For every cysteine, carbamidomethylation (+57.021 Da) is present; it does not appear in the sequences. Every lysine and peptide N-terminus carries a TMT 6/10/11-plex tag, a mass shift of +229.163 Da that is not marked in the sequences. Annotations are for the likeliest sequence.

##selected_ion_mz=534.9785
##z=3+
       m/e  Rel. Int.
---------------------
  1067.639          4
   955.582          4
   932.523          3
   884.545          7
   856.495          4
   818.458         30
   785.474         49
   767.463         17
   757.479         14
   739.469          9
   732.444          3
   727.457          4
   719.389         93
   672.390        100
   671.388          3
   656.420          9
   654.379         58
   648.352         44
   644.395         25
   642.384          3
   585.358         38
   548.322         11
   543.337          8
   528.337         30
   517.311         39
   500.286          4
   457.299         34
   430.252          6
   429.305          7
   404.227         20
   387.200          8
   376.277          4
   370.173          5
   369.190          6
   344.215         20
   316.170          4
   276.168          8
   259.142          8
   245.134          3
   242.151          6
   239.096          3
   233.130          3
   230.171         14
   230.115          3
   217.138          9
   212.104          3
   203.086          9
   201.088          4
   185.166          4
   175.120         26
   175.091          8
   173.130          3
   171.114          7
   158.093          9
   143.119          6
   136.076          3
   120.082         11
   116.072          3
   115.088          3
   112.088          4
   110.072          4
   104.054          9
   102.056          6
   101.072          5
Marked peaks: 101.07: immonium Q, 104.05: immonium M, 112.09: immonium R-17, 143.12: internal-VA-28, 158.09: y1-17, 171.11: internal-VA, 175.09: internal-AM-28, 175.12: y1, 203.09: internal-AM, 212.10: internal-QT-18, 217.14: internal-MI-28, 230.12: internal-QT, 230.17: tag ion, 242.15: internal-IQ, 245.13: internal-MI, 259.14: y2-17, 276.17: y2, 316.17: y5-17^2, 344.22: b1, 387.20: y3-17, 404.23: y3, 429.31: a2, 457.30: b2, 500.29: y4-17, 517.31: y4, 528.34: b3, 585.36: b4, 644.40: a5, 648.35: y5, 654.38: b5-18, 672.39: b5, 719.39: y6, 757.48: a6, 767.46: b6-18, 785.47: b6, 818.46: y7, 884.55: b7, 955.58: b8
Candidate: NLAGSLVAMIQTR
Certainty: 0.99
Formula: C66[13C]4H124N19[15N]O20S | Monoisotopic mass: 1601.9126 Da | Error: +0.7 ppm | Intensity explained: 86% | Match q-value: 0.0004 | Protein: Hypothetical membrane spanning protein (H16_A2821, Q0K7X2) | Protein positions: 16-28 | Neutral mass: 1601.914 Da

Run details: Derived from Cupriavidus necator H16. Sample conditions: strain: H16; material: cells. Enzymatic digestion was performed using trypsin. Note that the instrument was Q Exactive. These are deconvoluted peaks, so an ion of higher charge, the precursor included, can appear at its 1+ m/z.